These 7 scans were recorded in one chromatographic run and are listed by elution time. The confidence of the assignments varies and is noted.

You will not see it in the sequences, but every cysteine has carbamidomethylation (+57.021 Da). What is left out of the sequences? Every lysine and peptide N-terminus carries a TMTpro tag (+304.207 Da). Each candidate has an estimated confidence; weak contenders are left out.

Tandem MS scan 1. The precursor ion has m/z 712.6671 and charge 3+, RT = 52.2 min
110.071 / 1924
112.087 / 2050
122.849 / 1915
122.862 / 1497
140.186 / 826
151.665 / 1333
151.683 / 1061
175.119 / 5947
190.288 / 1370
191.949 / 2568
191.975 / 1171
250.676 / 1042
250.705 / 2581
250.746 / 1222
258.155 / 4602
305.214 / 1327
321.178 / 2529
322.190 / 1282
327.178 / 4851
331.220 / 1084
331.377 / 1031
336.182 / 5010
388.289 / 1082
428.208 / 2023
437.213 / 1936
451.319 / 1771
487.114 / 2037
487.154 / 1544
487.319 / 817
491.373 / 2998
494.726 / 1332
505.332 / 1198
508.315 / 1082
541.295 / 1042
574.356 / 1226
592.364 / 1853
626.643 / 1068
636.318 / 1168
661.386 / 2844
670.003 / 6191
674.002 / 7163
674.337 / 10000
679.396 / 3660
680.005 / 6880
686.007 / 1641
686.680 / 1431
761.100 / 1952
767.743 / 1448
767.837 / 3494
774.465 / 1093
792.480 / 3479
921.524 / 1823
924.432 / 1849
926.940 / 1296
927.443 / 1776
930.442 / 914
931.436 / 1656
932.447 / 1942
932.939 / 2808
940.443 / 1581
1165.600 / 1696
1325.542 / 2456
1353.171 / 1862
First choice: SLSSLEEDSDSS(ph)PSRR
Certainty: medium, 80%
Also possible: SLSSLEEDSDS(ph)SPSRR [very low, 15%]
Localization is not certain.
Neutral mass: 2134.979 Da
Assigned peaks, assuming the first:
110.071 / 1924 ?
112.087 / 2050 imm. R-NH3
122.849 / 1915 ?
122.862 / 1497 ?
140.186 / 826 ?
151.665 / 1333 ?
151.683 / 1061 ?
175.119 / 5947 y1
190.288 / 1370 ?
191.949 / 2568 ?
191.975 / 1171 ?
250.676 / 1042 ?
250.705 / 2581 ?
250.746 / 1222 ?
258.155 / 4602 y4++
305.214 / 1327 intact tag
321.178 / 2529 ?
322.190 / 1282 ?
327.178 / 4851 ?
331.220 / 1084 y2
331.377 / 1031 ?
336.182 / 5010 y6-H3PO4++
388.289 / 1082 ?
428.208 / 2023 ?
437.213 / 1936 y8-H3PO4++
451.319 / 1771 ?
487.114 / 2037 ?
487.154 / 1544 ?
487.319 / 817 b2-H2O
491.373 / 2998 ?
494.726 / 1332 y9-H3PO4++
505.332 / 1198 b2
508.315 / 1082 ?
541.295 / 1042 ?
574.356 / 1226 b3-H2O
592.364 / 1853 b3
626.643 / 1068 ?
636.318 / 1168 ?
661.386 / 2844 b4-H2O
670.003 / 6191 ?
674.002 / 7163 ?
674.337 / 10000 ?
679.396 / 3660 b4
680.005 / 6880 p-H3PO4+++
686.007 / 1641 ?
686.680 / 1431 ?
761.100 / 1952 ?
767.743 / 1448 ?
767.837 / 3494 ?
774.465 / 1093 b5-H2O
792.480 / 3479 b5
921.524 / 1823 b6
924.432 / 1849 ?
926.940 / 1296 ?
927.443 / 1776 ?
930.442 / 914 ?
931.436 / 1656 ?
932.447 / 1942 b15-H3PO4++
932.939 / 2808 ?
940.443 / 1581 ?
1165.600 / 1696 b8
1325.542 / 2456 ?
1353.171 / 1862 ?

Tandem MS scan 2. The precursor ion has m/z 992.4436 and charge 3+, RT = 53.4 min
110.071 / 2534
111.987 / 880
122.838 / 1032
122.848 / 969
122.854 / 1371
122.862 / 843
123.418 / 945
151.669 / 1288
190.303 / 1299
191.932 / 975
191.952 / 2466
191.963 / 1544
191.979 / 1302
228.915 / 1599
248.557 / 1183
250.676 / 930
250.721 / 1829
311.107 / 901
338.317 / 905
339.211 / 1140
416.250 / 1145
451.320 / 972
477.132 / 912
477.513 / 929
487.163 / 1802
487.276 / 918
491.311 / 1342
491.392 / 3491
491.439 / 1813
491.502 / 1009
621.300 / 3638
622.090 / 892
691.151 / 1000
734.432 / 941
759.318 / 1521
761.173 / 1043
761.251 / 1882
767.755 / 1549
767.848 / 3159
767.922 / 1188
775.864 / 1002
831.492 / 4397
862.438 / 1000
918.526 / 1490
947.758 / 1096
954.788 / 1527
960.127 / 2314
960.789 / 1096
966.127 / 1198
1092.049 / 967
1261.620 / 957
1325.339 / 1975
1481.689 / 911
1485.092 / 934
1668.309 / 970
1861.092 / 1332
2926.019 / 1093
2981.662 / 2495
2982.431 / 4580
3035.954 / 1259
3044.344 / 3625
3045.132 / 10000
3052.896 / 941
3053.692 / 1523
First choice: CSS(ph)PVDMDHSNAEGGQSPGPEK with an M+1 precursor
Certainty: low, 55%
Also possible: CS(ph)SPVDMDHSNAEGGQSPGPEK with an M+1 precursor [very low, 10%]; anything else [very low, 35%]
Localization is not certain.
Neutral mass: 2974.309 Da (M+1 peak)
Assigned peaks, assuming the first:
110.071 / 2534 imm. H
111.987 / 880 ?
122.838 / 1032 ?
122.848 / 969 ?
122.854 / 1371 ?
122.862 / 843 ?
123.418 / 945 ?
151.669 / 1288 ?
190.303 / 1299 ?
191.932 / 975 ?
191.952 / 2466 ?
191.963 / 1544 ?
191.979 / 1302 ?
228.915 / 1599 ?
248.557 / 1183 ?
250.676 / 930 ?
250.721 / 1829 ?
311.107 / 901 ?
338.317 / 905 ?
339.211 / 1140 y3++
416.250 / 1145 y5++
451.320 / 972 y1
477.132 / 912 ?
477.513 / 929 ?
487.163 / 1802 ?
487.276 / 918 ?
491.311 / 1342 ?
491.392 / 3491 ?
491.439 / 1813 ?
491.502 / 1009 ?
621.300 / 3638 b3-H3PO4
622.090 / 892 ?
691.151 / 1000 ?
734.432 / 941 y4
759.318 / 1521 ?
761.173 / 1043 ?
761.251 / 1882 ?
767.755 / 1549 ?
767.848 / 3159 ?
767.922 / 1188 ?
775.864 / 1002 ?
831.492 / 4397 y5
862.438 / 1000 ?
918.526 / 1490 y6
947.758 / 1096 ?
954.788 / 1527 ?
960.127 / 2314 ?
960.789 / 1096 ?
966.127 / 1198 ?
1092.049 / 967 ?
1261.620 / 957 ?
1325.339 / 1975 ?
1481.689 / 911 ?
1485.092 / 934 ?
1668.309 / 970 ?
1861.092 / 1332 ?
2926.019 / 1093 ?
2981.662 / 2495 ?
2982.431 / 4580 ?
3035.954 / 1259 ?
3044.344 / 3625 ?
3045.132 / 10000 ?
3052.896 / 941 ?
3053.692 / 1523 ?

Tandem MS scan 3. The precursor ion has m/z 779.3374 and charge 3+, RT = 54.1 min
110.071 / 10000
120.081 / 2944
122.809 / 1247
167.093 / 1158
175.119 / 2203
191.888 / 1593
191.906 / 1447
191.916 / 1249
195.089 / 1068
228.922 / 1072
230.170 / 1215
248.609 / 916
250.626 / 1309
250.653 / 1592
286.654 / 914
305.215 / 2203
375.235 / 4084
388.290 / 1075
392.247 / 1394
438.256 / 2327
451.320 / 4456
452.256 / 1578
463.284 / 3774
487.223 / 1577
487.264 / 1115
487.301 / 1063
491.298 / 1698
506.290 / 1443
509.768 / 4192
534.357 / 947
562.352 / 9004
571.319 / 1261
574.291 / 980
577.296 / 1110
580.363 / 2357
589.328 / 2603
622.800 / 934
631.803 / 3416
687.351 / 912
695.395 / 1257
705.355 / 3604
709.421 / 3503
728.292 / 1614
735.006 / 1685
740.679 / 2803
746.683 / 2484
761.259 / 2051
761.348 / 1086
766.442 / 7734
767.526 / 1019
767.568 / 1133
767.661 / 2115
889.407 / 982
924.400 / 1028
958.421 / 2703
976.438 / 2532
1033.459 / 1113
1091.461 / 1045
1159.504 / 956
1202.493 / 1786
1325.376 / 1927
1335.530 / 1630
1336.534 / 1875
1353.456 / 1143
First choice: SAVFGHDEDSS(ph)DQSDLSR
Certainty: medium, 75%
Also possible: SAVFGHDEDS(ph)SDQSDLSR [very low, 25%]
Localization is not certain.
Neutral mass: 2334.990 Da
Assigned peaks, assuming the first:
110.071 / 10000 imm. H
120.081 / 2944 imm. F
122.809 / 1247 ?
167.093 / 1158 int(GH-CO)
175.119 / 2203 y1
191.888 / 1593 ?
191.906 / 1447 ?
191.916 / 1249 ?
195.089 / 1068 int(GH)
228.922 / 1072 ?
230.170 / 1215 ?
248.609 / 916 ?
250.626 / 1309 ?
250.653 / 1592 ?
286.654 / 914 ?
305.215 / 2203 intact tag
375.235 / 4084 y3
388.290 / 1075 ?
392.247 / 1394 b1
438.256 / 2327 ?
451.320 / 4456 ?
452.256 / 1578 b6++
463.284 / 3774 b2
487.223 / 1577 ?
487.264 / 1115 ?
487.301 / 1063 ?
491.298 / 1698 ?
506.290 / 1443 ?
509.768 / 4192 b7++
534.357 / 947 a3
562.352 / 9004 b3
571.319 / 1261 ?
574.291 / 980 b8++
577.296 / 1110 y5
580.363 / 2357 ?
589.328 / 2603 ?
622.800 / 934 b9-H2O++
631.803 / 3416 b9++
687.351 / 912 ?
695.395 / 1257 ?
705.355 / 3604 y6
709.421 / 3503 b4
728.292 / 1614 ?
735.006 / 1685 ?
740.679 / 2803 ?
746.683 / 2484 p-H3PO4+++
761.259 / 2051 ?
761.348 / 1086 ?
766.442 / 7734 b5
767.526 / 1019 ?
767.568 / 1133 ?
767.661 / 2115 ?
889.407 / 982 y8-H3PO4
924.400 / 1028 ?
958.421 / 2703 ?
976.438 / 2532 y9-H3PO4
1033.459 / 1113 ?
1091.461 / 1045 y10-H3PO4
1159.504 / 956 ?
1202.493 / 1786 ?
1325.376 / 1927 ?
1335.530 / 1630 y12-H3PO4
1336.534 / 1875 y12-H3PO4 isotope
1353.456 / 1143 ?

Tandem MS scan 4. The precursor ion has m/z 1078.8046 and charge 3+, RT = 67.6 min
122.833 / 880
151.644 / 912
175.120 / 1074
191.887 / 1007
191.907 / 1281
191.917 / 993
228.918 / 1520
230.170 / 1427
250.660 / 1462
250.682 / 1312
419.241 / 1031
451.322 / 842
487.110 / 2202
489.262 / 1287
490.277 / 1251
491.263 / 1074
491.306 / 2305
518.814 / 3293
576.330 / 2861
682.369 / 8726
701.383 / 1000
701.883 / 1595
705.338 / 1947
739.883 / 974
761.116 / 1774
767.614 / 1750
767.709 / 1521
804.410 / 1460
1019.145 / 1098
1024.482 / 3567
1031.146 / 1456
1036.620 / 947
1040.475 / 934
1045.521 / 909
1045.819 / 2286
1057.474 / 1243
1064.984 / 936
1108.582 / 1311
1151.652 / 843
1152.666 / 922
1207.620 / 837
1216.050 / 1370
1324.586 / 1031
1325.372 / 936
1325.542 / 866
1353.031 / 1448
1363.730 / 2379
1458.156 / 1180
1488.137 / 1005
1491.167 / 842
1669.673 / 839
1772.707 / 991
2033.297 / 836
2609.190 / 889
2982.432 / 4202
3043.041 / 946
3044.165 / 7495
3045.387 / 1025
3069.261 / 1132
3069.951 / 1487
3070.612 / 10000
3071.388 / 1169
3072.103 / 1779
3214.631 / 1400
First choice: S(ph)DTDM(ox)GVCSGTDEDPDDKNAPFR with an M+1 precursor
Certainty: medium, 80%
Also possible: SDT(ph)DM(ox)GVCSGTDEDPDDKNAPFR with an M+1 precursor [very low, 10%]
Localization is not certain.
Neutral mass: 3233.392 Da (M+1 peak)
Assigned peaks, assuming the first:
122.833 / 880 ?
151.644 / 912 ?
175.120 / 1074 y1
191.887 / 1007 ?
191.907 / 1281 ?
191.917 / 993 ?
228.918 / 1520 ?
230.170 / 1427 ?
250.660 / 1462 ?
250.682 / 1312 ?
419.241 / 1031 y3
451.322 / 842 ?
487.110 / 2202 ?
489.262 / 1287 b2-H3PO4
490.277 / 1251 y4
491.263 / 1074 ?
491.306 / 2305 ?
518.814 / 3293 y6++
576.330 / 2861 y7++
682.369 / 8726 y9++
701.383 / 1000 ?
701.883 / 1595 ?
705.338 / 1947 b4-H3PO4
739.883 / 974 y10++
761.116 / 1774 ?
767.614 / 1750 ?
767.709 / 1521 ?
804.410 / 1460 y11++
1019.145 / 1098 ?
1024.482 / 3567 ?
1031.146 / 1456 ?
1036.620 / 947 y6
1040.475 / 934 ?
1045.521 / 909 ?
1045.819 / 2286 p-H3PO4+++
1057.474 / 1243 ?
1064.984 / 936 ?
1108.582 / 1311 ?
1151.652 / 843 y7
1152.666 / 922 ?
1207.620 / 837 ?
1216.050 / 1370 y19++
1324.586 / 1031 ?
1325.372 / 936 ?
1325.542 / 866 ?
1353.031 / 1448 ?
1363.730 / 2379 y9
1458.156 / 1180 ?
1488.137 / 1005 ?
1491.167 / 842 ?
1669.673 / 839 ?
1772.707 / 991 b14-H3PO4
2033.297 / 836 ?
2609.190 / 889 ?
2982.432 / 4202 ?
3043.041 / 946 ?
3044.165 / 7495 ?
3045.387 / 1025 ?
3069.261 / 1132 ?
3069.951 / 1487 ?
3070.612 / 10000 ?
3071.388 / 1169 ?
3072.103 / 1779 ?
3214.631 / 1400 ?

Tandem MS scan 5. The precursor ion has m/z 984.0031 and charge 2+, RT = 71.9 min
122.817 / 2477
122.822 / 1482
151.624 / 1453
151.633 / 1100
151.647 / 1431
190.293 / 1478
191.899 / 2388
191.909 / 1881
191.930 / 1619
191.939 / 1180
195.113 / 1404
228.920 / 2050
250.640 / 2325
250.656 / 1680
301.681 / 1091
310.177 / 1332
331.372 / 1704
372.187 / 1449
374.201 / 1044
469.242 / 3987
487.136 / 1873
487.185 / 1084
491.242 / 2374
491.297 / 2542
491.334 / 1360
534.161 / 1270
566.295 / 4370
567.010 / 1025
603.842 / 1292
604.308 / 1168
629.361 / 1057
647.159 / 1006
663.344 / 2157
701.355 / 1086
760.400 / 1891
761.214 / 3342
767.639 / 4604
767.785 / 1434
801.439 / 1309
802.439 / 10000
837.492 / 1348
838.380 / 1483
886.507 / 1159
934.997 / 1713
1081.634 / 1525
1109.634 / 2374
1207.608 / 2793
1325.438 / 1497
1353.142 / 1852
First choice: ERET(ph)PPLPPPPPAAN
Certainty: fairly high, 90%
Molecular formula: C79[13C]7H137N20[15N]2O28P; Error: +1.6 ppm; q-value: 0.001; Neutral mass: 1965.992 Da
Assigned peaks:
122.817 / 2477 ?
122.822 / 1482 ?
151.624 / 1453 ?
151.633 / 1100 ?
151.647 / 1431 ?
190.293 / 1478 ?
191.899 / 2388 ?
191.909 / 1881 ?
191.930 / 1619 ?
191.939 / 1180 ?
195.113 / 1404 ?
228.920 / 2050 ?
250.640 / 2325 ?
250.656 / 1680 ?
301.681 / 1091 ?
310.177 / 1332 ?
331.372 / 1704 ?
372.187 / 1449 y4
374.201 / 1044 ?
469.242 / 3987 y5
487.136 / 1873 ?
487.185 / 1084 ?
491.242 / 2374 ?
491.297 / 2542 ?
491.334 / 1360 ?
534.161 / 1270 ?
566.295 / 4370 y6
567.010 / 1025 ?
603.842 / 1292 b8-H3PO4++
604.308 / 1168 b7++
629.361 / 1057 ?
647.159 / 1006 ?
663.344 / 2157 y7
701.355 / 1086 b9++
760.400 / 1891 y8
761.214 / 3342 ?
767.639 / 4604 ?
767.785 / 1434 ?
801.439 / 1309 ?
802.439 / 10000 b4-H3PO4
837.492 / 1348 ?
838.380 / 1483 ?
886.507 / 1159 ?
934.997 / 1713 ?
1081.634 / 1525 ?
1109.634 / 2374 b7-H3PO4
1207.608 / 2793 b7
1325.438 / 1497 ?
1353.142 / 1852 ?

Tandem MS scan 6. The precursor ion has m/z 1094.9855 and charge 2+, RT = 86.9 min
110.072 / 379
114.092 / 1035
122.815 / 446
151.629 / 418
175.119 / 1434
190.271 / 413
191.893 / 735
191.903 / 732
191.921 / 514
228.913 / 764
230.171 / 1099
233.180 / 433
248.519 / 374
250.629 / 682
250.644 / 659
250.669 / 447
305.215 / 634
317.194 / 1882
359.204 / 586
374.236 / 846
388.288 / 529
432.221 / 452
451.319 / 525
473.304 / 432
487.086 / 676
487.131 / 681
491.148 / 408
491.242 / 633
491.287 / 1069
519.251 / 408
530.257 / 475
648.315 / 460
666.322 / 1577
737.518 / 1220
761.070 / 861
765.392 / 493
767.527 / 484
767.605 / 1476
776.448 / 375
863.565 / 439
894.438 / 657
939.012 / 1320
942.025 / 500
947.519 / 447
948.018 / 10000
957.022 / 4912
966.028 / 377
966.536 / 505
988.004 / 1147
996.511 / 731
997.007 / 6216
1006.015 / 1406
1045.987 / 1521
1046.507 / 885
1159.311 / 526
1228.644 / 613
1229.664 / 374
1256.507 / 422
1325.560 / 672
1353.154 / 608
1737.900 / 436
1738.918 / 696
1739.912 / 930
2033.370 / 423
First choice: KGS(ph)S(ph)S(ph)EVFSDAAR
Certainty: high, 98%
Molecular formula: C71[13C]14H142N19[15N]4O37P3; Error: +2.9 ppm; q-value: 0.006; Neutral mass: 2187.956 Da
Assigned peaks:
110.072 / 379 ?
114.092 / 1035 ?
122.815 / 446 ?
151.629 / 418 ?
175.119 / 1434 y1
190.271 / 413 ?
191.893 / 735 ?
191.903 / 732 ?
191.921 / 514 ?
228.913 / 764 ?
230.171 / 1099 ?
233.180 / 433 ?
248.519 / 374 ?
250.629 / 682 ?
250.644 / 659 ?
250.669 / 447 ?
305.215 / 634 intact tag
317.194 / 1882 y3
359.204 / 586 ?
374.236 / 846 ?
388.288 / 529 ?
432.221 / 452 y4
451.319 / 525 ?
473.304 / 432 ?
487.086 / 676 ?
487.131 / 681 ?
491.148 / 408 ?
491.242 / 633 ?
491.287 / 1069 ?
519.251 / 408 y5
530.257 / 475 ?
648.315 / 460 y6-H2O
666.322 / 1577 y6
737.518 / 1220 b1
761.070 / 861 ?
765.392 / 493 y7
767.527 / 484 ?
767.605 / 1476 ?
776.448 / 375 ?
863.565 / 439 b3-H3PO4
894.438 / 657 y8
939.012 / 1320 ?
942.025 / 500 ?
947.519 / 447 ?
948.018 / 10000 ?
957.022 / 4912 ?
966.028 / 377 ?
966.536 / 505 ?
988.004 / 1147 ?
996.511 / 731 ?
997.007 / 6216 ?
1006.015 / 1406 ?
1045.987 / 1521 p-H3PO4++
1046.507 / 885 ?
1159.311 / 526 ?
1228.644 / 613 ?
1229.664 / 374 ?
1256.507 / 422 ?
1325.560 / 672 ?
1353.154 / 608 ?
1737.900 / 436 ?
1738.918 / 696 ?
1739.912 / 930 ?
2033.370 / 423 ?

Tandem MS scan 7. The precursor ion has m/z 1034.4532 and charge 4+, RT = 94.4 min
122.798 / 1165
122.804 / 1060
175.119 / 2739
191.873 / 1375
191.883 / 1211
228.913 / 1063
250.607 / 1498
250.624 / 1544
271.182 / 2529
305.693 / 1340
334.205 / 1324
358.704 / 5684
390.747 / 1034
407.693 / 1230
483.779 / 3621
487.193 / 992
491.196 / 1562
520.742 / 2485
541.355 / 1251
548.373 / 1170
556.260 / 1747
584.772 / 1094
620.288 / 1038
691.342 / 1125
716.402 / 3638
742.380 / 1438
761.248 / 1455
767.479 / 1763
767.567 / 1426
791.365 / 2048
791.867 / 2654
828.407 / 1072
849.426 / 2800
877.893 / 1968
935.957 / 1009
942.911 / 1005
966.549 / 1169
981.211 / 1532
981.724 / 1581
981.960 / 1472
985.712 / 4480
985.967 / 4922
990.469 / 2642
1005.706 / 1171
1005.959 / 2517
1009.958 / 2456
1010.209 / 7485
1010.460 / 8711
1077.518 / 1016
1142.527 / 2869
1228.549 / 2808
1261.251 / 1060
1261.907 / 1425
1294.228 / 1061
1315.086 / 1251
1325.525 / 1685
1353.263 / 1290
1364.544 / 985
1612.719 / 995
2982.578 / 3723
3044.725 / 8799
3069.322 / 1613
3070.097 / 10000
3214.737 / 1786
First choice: ARDS(ph)PEAGAGLGNGDMGPEGDLGATGGCDGELGS(ph)PLRR with an M+1 precursor
Certainty: fairly high, 90%
Molecular formula: C154[13C]7H264N50[15N]2O67P2S2; Neutral mass: 4133.784 Da (M+1 peak)
Assigned peaks:
122.798 / 1165 ?
122.804 / 1060 ?
175.119 / 2739 y1
191.873 / 1375 ?
191.883 / 1211 ?
228.913 / 1063 ?
250.607 / 1498 ?
250.624 / 1544 ?
271.182 / 2529 y4++
305.693 / 1340 y5-H3PO4++
334.205 / 1324 y6-H3PO4++
358.704 / 5684 b4-H3PO4++
390.747 / 1034 y7-H3PO4++
407.693 / 1230 b4++
483.779 / 3621 y9-H3PO4++
487.193 / 992 ?
491.196 / 1562 ?
520.742 / 2485 b6++
541.355 / 1251 y4
548.373 / 1170 ?
556.260 / 1747 b7++
584.772 / 1094 b8++
620.288 / 1038 b9++
691.342 / 1125 ?
716.402 / 3638 b4-H3PO4
742.380 / 1438 ?
761.248 / 1455 ?
767.479 / 1763 ?
767.567 / 1426 ?
791.365 / 2048 ?
791.867 / 2654 ?
828.407 / 1072 ?
849.426 / 2800 y17-H3PO4++
877.893 / 1968 ?
935.957 / 1009 ?
942.911 / 1005 ?
966.549 / 1169 y9-H3PO4
981.211 / 1532 ?
981.724 / 1581 ?
981.960 / 1472 ?
985.712 / 4480 ?
985.967 / 4922 ?
990.469 / 2642 y8-NH3
1005.706 / 1171 ?
1005.959 / 2517 ?
1009.958 / 2456 ?
1010.209 / 7485 ?
1010.460 / 8711 b18-H2O++
1077.518 / 1016 ?
1142.527 / 2869 y23-H3PO4++
1228.549 / 2808 y25-H3PO4++
1261.251 / 1060 ?
1261.907 / 1425 ?
1294.228 / 1061 ?
1315.086 / 1251 ?
1325.525 / 1685 ?
1353.263 / 1290 ?
1364.544 / 985 ?
1612.719 / 995 ?
2982.578 / 3723 ?
3044.725 / 8799 ?
3069.322 / 1613 ?
3070.097 / 10000 ?
3214.737 / 1786 ?

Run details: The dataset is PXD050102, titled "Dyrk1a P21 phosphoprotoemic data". The analysed material came from Mus musculus. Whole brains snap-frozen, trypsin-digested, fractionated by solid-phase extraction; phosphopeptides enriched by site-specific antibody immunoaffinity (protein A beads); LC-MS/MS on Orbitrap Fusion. Recorded for this sample: material: whole brain; time: postnatal day 21; extract: phosphopeptide immunoaffinity enrichment. Proteins were proteolysed with trypsin. The fragmentation method was HCD, and the measurements were made on Orbitrap Fusion.